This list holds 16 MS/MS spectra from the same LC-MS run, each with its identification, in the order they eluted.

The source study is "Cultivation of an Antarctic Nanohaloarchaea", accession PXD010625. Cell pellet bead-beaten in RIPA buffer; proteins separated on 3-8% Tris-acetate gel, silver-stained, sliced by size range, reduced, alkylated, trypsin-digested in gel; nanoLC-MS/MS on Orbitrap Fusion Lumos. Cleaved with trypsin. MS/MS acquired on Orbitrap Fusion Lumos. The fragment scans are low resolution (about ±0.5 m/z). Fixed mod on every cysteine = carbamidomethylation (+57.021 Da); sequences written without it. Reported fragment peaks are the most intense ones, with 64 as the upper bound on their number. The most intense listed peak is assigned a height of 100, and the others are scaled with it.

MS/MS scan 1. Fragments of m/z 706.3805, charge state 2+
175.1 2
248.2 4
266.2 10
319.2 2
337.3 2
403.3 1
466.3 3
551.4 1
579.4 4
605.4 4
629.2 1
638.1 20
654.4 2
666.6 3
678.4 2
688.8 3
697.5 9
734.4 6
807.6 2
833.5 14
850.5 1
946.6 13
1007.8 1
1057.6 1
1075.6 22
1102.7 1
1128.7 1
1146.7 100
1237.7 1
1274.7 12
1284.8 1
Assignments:
ion	m/z
y1 +R	175.1
y5	605.4
y6 +E	734.4
y7 +V	833.5
y8 +I	946.6
y9 +E	1075.6
y10 +A	1146.7
y11 +K	1274.7
y11++	638.1
b2 +HK	266.2
b3 +A	337.3
b4 +E	466.3
b5 +I	579.4
b6 +V	678.4
b7 +E	807.6
b11	1237.7
y9-H2O	1057.6
y10-H2O	1128.7
b2-H2O	248.2
b3-H2O	319.2
a5	551.4
precursor-H2O++	697.5
Best hit: HKAEIVETVTER, secure, 99%

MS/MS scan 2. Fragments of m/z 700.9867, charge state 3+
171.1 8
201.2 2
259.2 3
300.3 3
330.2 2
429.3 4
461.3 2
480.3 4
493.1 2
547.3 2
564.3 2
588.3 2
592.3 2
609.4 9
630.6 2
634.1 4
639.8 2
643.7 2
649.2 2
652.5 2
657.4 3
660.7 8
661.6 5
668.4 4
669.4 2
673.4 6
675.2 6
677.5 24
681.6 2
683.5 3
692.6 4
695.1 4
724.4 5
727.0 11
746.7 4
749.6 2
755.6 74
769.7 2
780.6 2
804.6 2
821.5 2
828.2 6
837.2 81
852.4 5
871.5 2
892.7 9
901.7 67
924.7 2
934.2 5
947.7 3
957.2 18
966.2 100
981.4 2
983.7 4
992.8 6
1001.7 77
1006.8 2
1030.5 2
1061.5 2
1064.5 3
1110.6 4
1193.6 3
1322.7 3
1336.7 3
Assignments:
ion	m/z
y4	480.3
y5 +E	609.4
y6 +D	724.4
y7 +Q	852.4
y8 +E	981.4
y9 +E	1110.6
y10++ +R	634.1
y11++ +S	677.5
y12++ +V	727.0
y13++ +G	755.6
y14++ +Y	837.2
y15++ +E	901.7
y16++ +E	966.2
y17++ +A	1001.7
b2 +VA	171.1
b4 +EE	429.3
y11-NH3	1336.7
y16-H2O++	957.2
a5	564.3
y15-H2O++ or b15++	892.7
Best hit: VAEEYGVSREEQDEYAAR, secure, 99%

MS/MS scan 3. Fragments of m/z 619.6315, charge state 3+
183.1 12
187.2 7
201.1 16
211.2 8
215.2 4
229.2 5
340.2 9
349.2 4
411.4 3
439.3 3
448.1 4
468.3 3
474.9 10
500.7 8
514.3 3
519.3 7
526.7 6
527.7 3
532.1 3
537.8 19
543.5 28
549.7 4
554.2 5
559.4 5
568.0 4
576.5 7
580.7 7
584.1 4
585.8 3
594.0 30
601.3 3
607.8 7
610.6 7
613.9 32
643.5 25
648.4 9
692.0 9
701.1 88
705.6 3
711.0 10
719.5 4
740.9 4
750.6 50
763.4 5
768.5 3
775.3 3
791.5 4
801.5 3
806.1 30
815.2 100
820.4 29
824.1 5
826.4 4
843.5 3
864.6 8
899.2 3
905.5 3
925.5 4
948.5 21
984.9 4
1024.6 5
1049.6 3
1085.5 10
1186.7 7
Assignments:
ion	m/z
y5	648.4
y6 +D	763.4
y7 +G	820.4
y8 +K	948.5
y8++	474.9
y9 +H	1085.5
y9++	543.5
y10 +T	1186.7
y10++	594.0
y11++ +V	643.5
y12++ +D	701.1
y13++ +V	750.6
y14++ +E	815.2
y15++ +V	864.6
b2 +EV	229.2
y12-H2O++	692.0
y14-H2O++	806.1
y14-H2O+++	537.8
b2-H2O	211.2
b3-H2O	340.2
b4-H2O	439.3
a2	201.1
precursor-H2O+++	613.9
Best hit: EVEVDVTHKGDEMNVR, secure, 99%

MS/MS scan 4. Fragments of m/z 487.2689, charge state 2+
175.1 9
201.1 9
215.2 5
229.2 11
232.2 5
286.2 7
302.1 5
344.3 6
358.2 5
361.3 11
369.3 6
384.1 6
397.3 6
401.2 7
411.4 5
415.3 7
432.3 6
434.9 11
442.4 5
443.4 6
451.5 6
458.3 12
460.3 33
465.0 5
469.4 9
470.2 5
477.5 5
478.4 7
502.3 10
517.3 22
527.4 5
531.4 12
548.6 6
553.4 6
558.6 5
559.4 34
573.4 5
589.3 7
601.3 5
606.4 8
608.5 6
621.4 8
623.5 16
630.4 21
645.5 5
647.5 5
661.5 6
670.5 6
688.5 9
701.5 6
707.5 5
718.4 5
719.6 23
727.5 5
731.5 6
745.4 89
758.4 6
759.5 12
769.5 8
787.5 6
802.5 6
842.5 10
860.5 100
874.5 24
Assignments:
ion	m/z
y1 +R	175.1
y3 +SV	361.3
y4 +V	460.3
y5 +V	559.4
y6 +E	688.5
y7 +G	745.4
y8 +D	860.5
b2 +ID	229.2
b3 +G	286.2
b4 +E	415.3
y3-NH3	344.3
y7-H2O	727.5
y8-H2O	842.5
a2	201.1
Best hit: IDGEVVSVR, secure, 99%

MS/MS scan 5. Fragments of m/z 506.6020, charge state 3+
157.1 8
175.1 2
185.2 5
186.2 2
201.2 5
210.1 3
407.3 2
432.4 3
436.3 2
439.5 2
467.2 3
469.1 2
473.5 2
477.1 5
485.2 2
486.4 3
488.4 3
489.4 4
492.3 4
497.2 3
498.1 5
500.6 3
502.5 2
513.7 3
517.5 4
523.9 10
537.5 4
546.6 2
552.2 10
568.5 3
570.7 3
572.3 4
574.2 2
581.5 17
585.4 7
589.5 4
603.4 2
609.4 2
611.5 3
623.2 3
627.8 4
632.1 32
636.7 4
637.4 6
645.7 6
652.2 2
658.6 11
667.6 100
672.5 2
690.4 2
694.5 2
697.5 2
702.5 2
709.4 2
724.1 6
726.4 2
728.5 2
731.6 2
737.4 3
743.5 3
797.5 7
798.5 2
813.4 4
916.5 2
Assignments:
ion	m/z
y1 +R	175.1
y4 +SVA	432.4
y6 +EE	690.4
y9++ +ISR	523.9
y10++ +D	581.5
y11++ +T	632.1
y12++ +A	667.6
b2 +AL	185.2
b6	585.4
y12-H2O++	658.6
Best hit: ALATDISREESVAR, secure, 99%

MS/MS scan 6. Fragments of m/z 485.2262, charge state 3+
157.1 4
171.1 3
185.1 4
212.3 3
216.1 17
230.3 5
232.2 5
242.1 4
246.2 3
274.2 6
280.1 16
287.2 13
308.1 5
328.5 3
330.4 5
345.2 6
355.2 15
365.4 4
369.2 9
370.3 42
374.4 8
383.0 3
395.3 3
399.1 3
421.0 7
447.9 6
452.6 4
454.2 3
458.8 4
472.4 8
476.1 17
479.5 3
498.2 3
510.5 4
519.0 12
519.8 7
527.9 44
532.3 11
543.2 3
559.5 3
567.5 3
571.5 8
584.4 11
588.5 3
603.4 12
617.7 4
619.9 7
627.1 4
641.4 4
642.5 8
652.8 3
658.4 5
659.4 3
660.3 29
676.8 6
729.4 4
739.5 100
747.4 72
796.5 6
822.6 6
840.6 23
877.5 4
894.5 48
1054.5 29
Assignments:
ion	m/z
y2 +GR	232.2
y3 +H	369.2
y3++	185.1
y4 +Y	532.3
y5 +A	603.4
y6 +G	660.3
y7 +S	747.4
y7++	374.4
y8 +F	894.5
y8++	447.9
y9 +C	1054.5
y9++	527.9
y10++ +I	584.4
y11++ +A	619.9
y12++ +N	676.8
b2 +TN	216.1
b3 +A	287.2
y1-H2O	157.1
y8-NH3	877.5
b6-H2O++	345.2
Best hit: TNAICFSGAYHGR, secure, 99%

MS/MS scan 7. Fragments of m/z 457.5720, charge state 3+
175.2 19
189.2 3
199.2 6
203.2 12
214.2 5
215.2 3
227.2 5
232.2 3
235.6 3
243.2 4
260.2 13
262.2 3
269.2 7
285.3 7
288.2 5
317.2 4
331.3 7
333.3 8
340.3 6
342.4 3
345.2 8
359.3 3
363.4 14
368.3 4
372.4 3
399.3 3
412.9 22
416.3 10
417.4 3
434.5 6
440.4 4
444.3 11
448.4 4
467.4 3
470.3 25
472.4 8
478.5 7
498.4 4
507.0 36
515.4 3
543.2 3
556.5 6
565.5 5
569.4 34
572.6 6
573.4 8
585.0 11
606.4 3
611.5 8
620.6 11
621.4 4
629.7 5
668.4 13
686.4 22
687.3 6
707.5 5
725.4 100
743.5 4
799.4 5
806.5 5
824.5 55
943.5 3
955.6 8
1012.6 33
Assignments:
ion	m/z
y1 +R	175.2
y2 +S	262.2
y3 +A	333.3
y4 +H	470.3
y5 +V	569.4
y5++	285.3
y6 +V	668.4
y7 +G	725.4
y7++	363.4
y8 +V	824.5
y8++	412.9
y9 +M	955.6
y10 +G	1012.6
y10++	507.0
y11++ +V	556.5
y12++ +G	585.0
y13++ +A	620.6
b2 +MA	203.2
b3 +G	260.2
b4 +V	359.3
b5 +G	416.3
y7-H2O	707.5
y8-H2O	806.5
a3	232.2
b5 M+1	417.4
Best hit: MAGVGMVGVVHASR, secure, 99%

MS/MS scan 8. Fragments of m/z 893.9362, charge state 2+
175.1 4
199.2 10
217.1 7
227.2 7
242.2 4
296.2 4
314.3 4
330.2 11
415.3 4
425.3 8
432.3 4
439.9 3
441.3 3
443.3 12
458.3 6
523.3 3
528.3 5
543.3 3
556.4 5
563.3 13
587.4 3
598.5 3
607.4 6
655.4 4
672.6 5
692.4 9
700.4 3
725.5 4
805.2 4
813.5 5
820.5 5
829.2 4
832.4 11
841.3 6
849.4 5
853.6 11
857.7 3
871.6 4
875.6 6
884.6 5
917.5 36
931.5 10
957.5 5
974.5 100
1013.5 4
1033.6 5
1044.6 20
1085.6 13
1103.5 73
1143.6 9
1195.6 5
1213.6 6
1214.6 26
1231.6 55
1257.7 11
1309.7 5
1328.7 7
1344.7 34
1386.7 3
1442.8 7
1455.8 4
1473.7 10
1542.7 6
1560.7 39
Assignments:
ion	m/z
y1 +R	175.1
y3 +QE	432.3
y4 +M	563.3
y5 +E	692.4
y6 +Q	820.5
y7 +P	917.5
y8 +G	974.5
y9 +E	1103.5
y10 +Q	1231.6
y11 +L	1344.7
y12 +E	1473.7
y13 +S	1560.7
b2 +LI	227.2
b3 +S	314.3
b4 +E	443.3
b5 +L	556.4
b7 +QE	813.5
y8-NH3	957.5
y9-H2O	1085.6
y10-H2O	1213.6
y10-NH3	1214.6
y13-H2O	1542.7
b3-H2O	296.2
b4-H2O	425.3
a2	199.2
a5	528.3
Best hit: LISELQEGPQEMQER, secure, 99%

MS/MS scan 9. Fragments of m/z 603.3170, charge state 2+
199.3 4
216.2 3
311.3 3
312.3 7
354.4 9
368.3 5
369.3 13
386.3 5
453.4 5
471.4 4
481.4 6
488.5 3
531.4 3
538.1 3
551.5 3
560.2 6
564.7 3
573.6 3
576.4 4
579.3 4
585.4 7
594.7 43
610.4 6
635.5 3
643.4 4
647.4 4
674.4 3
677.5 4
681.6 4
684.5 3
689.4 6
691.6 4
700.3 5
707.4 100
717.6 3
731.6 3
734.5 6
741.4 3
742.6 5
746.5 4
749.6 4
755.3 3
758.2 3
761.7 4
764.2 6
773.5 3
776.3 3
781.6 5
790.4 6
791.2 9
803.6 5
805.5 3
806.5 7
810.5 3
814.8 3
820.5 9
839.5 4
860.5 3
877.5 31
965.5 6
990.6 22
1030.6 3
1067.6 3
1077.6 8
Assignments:
ion	m/z
y5	610.4
y6 +P	707.4
y6++	354.4
y7 +L	820.5
y8 +G	877.5
y9 +L	990.6
y10 +S	1077.6
b2 +QS	216.2
b4 +LG	386.3
y6-H2O	689.4
y8-NH3	860.5
b3-H2O	311.3
b3-NH3	312.3
b4-H2O	368.3
b4-NH3	369.3
b5-H2O	481.4
b6-NH3	579.3
precursor-H2O++	594.7
Best hit: QSLGLPSANYR, secure, 99%

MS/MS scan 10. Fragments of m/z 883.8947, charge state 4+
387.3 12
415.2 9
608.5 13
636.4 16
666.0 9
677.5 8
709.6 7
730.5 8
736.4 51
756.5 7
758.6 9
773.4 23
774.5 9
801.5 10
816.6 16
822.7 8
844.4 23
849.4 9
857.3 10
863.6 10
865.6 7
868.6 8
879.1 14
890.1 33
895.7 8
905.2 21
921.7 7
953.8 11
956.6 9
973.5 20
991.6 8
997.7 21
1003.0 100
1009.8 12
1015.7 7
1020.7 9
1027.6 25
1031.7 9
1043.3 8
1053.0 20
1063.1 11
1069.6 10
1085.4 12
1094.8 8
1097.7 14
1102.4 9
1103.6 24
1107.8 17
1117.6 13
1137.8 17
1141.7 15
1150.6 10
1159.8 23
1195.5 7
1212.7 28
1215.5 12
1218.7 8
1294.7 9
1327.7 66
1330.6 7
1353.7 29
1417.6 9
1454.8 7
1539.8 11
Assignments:
ion	m/z
y5	636.4
y6 +H	773.4
y6++	387.3
y7 +A	844.4
y8 +E	973.5
y9 +E	1102.4
y10 +L	1215.5
y10++	608.5
y11 +D	1330.6
y12 +S	1417.6
y12++	709.6
y14++ +DV	816.6
y15++ +F	890.1
y17++ +SK	997.7
y19++ +PD	1103.6
y19+++	736.4
y21++ +DD	1218.7
b6	756.5
b9 +ELV	1097.7
b10 +D	1212.7
b11 +D	1327.7
b13 +PD	1539.8
b20++	1159.8
b27+++	1043.3
y19-H2O++	1094.8
b7-NH3	868.6
b10-NH3	1195.5
b20-H2O++	1150.6
y6 M+1	774.5
Best hit: WLNRADELVDDPDSKFDVSDLEEAHDDACR, secure, 99%

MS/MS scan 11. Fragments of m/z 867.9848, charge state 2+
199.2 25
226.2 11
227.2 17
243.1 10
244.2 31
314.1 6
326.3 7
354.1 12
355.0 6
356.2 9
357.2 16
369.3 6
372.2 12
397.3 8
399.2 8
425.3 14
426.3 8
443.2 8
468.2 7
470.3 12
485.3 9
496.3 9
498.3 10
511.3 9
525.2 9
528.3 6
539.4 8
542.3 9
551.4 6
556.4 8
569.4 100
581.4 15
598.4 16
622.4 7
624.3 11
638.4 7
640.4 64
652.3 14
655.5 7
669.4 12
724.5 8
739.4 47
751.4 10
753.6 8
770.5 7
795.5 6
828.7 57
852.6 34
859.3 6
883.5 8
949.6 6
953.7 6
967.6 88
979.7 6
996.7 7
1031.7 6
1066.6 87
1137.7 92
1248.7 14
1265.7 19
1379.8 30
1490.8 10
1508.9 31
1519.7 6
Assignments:
ion	m/z
y2 +PK	244.2
y3 +L	357.2
y5 +PD	569.4
y6 +A	640.4
y7 +V	739.4
y8 +I	852.6
y9 +D	967.6
y10 +V	1066.6
y11 +A	1137.7
y12 +Q	1265.7
y13 +N	1379.8
y14 +E	1508.9
b2 +LI	227.2
b3 +E	356.2
b4 +N	470.3
b5 +Q	598.4
b6 +A	669.4
b8 +VD	883.5
b9 +I	996.7
y2-H2O	226.2
y5-H2O	551.4
y6-H2O	622.4
y9-H2O	949.6
y12-NH3	1248.7
y12-H2O++	624.3
y14-H2O	1490.8
b5-NH3	581.4
b6-NH3	652.3
b7-NH3	751.4
a2	199.2
Best hit: LIENQAVDIVAPDLPK, secure, 99%

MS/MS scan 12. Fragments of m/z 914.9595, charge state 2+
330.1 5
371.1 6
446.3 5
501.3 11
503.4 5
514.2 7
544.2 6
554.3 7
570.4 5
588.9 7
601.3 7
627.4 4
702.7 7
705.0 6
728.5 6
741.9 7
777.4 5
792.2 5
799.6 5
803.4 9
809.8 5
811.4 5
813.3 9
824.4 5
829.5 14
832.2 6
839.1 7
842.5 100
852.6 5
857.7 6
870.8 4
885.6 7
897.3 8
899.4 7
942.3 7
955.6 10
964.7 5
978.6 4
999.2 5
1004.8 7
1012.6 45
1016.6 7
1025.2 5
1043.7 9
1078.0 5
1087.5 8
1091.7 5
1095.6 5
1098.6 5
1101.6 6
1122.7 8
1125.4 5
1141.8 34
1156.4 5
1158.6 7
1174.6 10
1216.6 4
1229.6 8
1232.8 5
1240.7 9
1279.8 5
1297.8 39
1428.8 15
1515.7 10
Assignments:
ion	m/z
y4	446.3
y8	842.5
y9 +I	955.6
y10 +G	1012.6
y11 +E	1141.8
y12 +V	1240.7
y13 +G	1297.8
y14 +M	1428.8
y15 +S	1515.7
y7-NH3	728.5
y8-H2O	824.4
y13-H2O	1279.8
b5-H2O	514.2
Best hit: ELASMGVEGIPGIEGVDR, secure, 99%

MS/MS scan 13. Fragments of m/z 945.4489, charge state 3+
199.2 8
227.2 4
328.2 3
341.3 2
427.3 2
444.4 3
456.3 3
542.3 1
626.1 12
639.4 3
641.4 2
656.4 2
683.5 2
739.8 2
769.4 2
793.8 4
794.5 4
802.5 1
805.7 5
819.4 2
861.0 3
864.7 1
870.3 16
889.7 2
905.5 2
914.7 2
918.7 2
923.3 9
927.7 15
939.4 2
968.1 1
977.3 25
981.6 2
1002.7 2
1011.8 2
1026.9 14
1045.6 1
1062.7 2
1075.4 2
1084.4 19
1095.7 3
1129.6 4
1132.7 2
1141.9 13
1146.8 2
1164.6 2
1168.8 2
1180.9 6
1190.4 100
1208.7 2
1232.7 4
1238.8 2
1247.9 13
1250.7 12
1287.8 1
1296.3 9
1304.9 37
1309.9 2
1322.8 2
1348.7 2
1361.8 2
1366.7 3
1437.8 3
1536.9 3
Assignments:
ion	m/z
y3 +RLR	444.4
y5 +PD	656.4
y11	1250.7
y11++	626.1
y14++ +MLD	805.7
y16++ +DE	927.7
y17++ +V	977.3
y18++ +V	1026.9
y19++ +D	1084.4
y20++ +D	1141.9
y21++ +P	1190.4
y21+++	793.8
y22++ +D	1247.9
y23++ +N	1304.9
b2 +LI	227.2
b3 +N	341.3
b4 +D	456.3
y3-NH3	427.3
y5-NH3	639.4
y11-H2O	1232.7
y15-H2O++	861.0
y22-H2O++	1238.8
b11-NH3	1208.7
b21-H2O++	1129.6
a2	199.2
y15++ or y23+++	870.3
Best hit: LINDPDDVVDEMLDGMTAAYPDRLR, secure, 99%

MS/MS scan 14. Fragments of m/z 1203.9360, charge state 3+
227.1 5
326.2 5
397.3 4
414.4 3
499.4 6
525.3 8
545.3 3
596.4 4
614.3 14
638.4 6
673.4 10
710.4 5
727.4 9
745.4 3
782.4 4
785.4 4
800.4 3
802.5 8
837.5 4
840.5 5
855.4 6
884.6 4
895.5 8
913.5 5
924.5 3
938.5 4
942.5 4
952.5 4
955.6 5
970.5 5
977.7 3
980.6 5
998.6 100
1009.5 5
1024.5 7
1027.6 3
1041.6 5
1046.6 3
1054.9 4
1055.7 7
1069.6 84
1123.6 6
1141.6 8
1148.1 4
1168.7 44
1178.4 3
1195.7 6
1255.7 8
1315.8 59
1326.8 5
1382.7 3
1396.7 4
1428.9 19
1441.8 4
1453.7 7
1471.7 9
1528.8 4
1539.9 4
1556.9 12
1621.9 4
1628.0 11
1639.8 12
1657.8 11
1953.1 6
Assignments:
ion	m/z
y5	545.3
y7 +GA	673.4
y8 +E	802.5
y10 +PV	998.6
y11 +A	1069.6
y12 +V	1168.7
y13 +F	1315.8
y14 +L	1428.9
y15 +Q	1556.9
y16 +A	1628.0
y19 +PEV	1953.1
b6	614.3
b8 +AD	800.4
b9 +L	913.5
b10 +G	970.5
b14	1326.8
b15 +D	1441.8
b16 +S	1528.8
b17 +E	1657.8
b21++	1027.6
b23++ +QL	1148.1
y8-NH3	785.4
y9-NH3	884.6
y10-H2O	980.6
y15-NH3	1539.9
b6-H2O	596.4
b8-H2O	782.4
b9-H2O	895.5
b10-H2O	952.5
b11-NH3	1024.5
b13-H2O	1195.7
b17-H2O	1639.8
Best hit: SVPTDNADLGATALDSEPEVAQLFVAPVEGAGLAER, secure, 99%

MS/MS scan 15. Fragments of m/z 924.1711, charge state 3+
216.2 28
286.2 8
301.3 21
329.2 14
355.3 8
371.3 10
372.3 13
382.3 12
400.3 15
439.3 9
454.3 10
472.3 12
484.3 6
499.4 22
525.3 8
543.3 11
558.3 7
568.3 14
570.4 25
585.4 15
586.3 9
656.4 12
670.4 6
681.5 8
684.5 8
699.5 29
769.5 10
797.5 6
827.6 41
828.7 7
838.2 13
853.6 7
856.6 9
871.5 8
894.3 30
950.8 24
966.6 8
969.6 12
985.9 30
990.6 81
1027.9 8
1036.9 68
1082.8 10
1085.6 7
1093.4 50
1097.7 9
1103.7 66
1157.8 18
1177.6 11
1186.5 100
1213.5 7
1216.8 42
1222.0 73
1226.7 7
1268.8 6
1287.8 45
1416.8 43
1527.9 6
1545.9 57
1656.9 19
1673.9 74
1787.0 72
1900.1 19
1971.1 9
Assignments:
ion	m/z
y4	499.4
y5 +A	570.4
y7 +QE	827.6
y8 +Y	990.6
y9 +L	1103.7
y10 +L	1216.8
y11 +A	1287.8
y12 +E	1416.8
y13 +E	1545.9
y14 +Q	1673.9
y15 +I	1787.0
y15++	894.3
y16 +I	1900.1
y16++	950.8
y17 +A	1971.1
y17++	985.9
y19++ +IT	1093.4
y20++ +E	1157.8
y21++ +G	1186.5
y22++ +A	1222.0
b3 +TGG	216.2
b4 +L	329.2
b5 +A	400.3
b10	871.5
b12 +II	1097.7
y9-H2O	1085.6
y13-H2O	1527.9
y14-NH3	1656.9
b5-H2O	382.3
b6-H2O	439.3
b7-H2O	568.3
b10-H2O	853.6
b11-H2O	966.6
a4	301.3
a5	372.3
a7	558.3
y6 or b8	699.5
b20-H2O++ or y18-H2O++	1027.9
y18++ or b20++	1036.9
y7 M+1	828.7
Best hit: TGGLAGEITAIIQEEALLYQEAPVKR, secure, 99%

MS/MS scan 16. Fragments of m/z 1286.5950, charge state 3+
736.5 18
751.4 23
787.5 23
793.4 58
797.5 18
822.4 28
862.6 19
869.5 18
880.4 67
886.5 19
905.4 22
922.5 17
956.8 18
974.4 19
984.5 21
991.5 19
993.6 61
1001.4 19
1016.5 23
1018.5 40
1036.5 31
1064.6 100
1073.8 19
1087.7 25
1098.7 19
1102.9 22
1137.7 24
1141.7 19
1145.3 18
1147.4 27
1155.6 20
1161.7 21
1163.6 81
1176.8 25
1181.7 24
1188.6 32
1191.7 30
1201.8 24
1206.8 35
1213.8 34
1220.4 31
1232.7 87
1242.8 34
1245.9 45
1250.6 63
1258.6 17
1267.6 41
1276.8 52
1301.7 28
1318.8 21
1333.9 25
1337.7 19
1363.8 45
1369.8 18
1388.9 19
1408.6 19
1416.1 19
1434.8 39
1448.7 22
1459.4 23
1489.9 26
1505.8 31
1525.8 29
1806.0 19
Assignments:
ion	m/z
y6	736.5
y7 +G	793.4
y8 +S	880.4
y9 +L	993.6
y10 +A	1064.6
y11 +V	1163.6
y12 +L	1276.8
y13 +S	1363.8
y14 +A	1434.8
y15 +A	1505.8
b7	751.4
b8 +A	822.4
b10 +TI	1036.5
b13 +ATE	1337.7
b14 +A	1408.6
b30++	1489.9
y29-H2O++	1459.4
b9-H2O	905.4
b28-H2O++	1388.9
Best hit: DAMGMNMATIATEAVCGVVEAETAASLVALSGNLCSDK, probable, 90%